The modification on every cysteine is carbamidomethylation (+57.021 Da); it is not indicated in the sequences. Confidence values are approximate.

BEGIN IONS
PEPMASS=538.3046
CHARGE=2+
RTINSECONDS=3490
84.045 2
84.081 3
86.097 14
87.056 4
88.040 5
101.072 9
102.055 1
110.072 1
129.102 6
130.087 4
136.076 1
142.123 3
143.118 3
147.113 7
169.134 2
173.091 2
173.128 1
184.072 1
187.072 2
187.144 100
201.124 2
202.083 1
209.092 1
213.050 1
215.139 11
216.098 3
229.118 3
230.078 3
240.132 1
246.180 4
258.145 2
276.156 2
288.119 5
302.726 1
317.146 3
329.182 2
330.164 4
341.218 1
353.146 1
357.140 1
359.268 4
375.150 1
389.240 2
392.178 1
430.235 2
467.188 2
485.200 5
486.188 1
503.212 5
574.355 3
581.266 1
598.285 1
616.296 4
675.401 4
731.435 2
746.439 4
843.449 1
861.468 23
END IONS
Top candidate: TIDATSQIVK
Confidence: near certain, 99%
Mods: none
Elemental formula: C46H82N12O17
Calculated mass: 1074.5921 Da
Mass error: +2.4 ppm
Share of listed intensity explained: 80%
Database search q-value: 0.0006
Species: Caenorhabditis elegans
Neutral mass: 1074.595 Da
Order not fixed by the main ion series: T1-I2, S6-Q7
Assignments: 147.113 -> y1, 246.180 -> y2, 359.268 -> y3, 574.355 -> y5, 675.401 -> y6, 746.439 -> y7, 861.468 -> y8, 215.139 -> b2, 330.164 -> b3, 129.102 -> y1-H2O, 130.087 -> y1-NH3, 843.449 -> y8-H2O, 187.144 -> a2, 173.091 -> internal AT, 187.072 -> internal DA, 201.124 -> internal ID-CO, 216.098 -> internal SQ, 229.118 -> internal ID, 288.119 -> internal DAT, 317.146 -> internal TSQ, 329.182 -> internal SQI, 341.218 -> internal QIV, 375.150 -> internal DATS, 84.045 -> Imm-Q-NH3, 84.081 -> Imm-K-NH3, 86.097 -> Imm-L/I, 88.040 -> Imm-D, 101.072 -> Imm-Q

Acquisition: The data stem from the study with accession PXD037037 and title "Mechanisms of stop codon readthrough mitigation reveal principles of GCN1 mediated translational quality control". Species in the dataset: Caenorhabditis elegans and Homo sapiens. Digest: trypsin. The mass spectrometer used was Q Exactive HF, with HCD as the fragmentation method.